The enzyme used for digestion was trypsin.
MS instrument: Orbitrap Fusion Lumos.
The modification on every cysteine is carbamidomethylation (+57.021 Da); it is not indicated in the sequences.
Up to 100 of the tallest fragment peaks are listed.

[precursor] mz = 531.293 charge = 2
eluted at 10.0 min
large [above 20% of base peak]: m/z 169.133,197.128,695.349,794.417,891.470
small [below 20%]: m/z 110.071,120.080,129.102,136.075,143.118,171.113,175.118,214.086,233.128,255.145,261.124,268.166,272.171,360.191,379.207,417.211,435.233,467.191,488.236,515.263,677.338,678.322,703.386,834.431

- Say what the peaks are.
    175.118 y1
  272.171 y2
  435.233 y3
  695.349 y5
  794.417 y6
  891.470 y7
  171.113 b2
  268.166 b3
  255.145 y2-17
  515.263 y4-17
  678.322 y5-17
  143.118 a2
  169.133 internal-PV-28
  197.128 internal-PV
  233.128 internal-YP-28
  261.124 internal-YP
  360.191 internal-PVY
  136.075 Imm-Y

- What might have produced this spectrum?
  GIPVYPYPR
ID confidence: 99%

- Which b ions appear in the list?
  b2 and b3.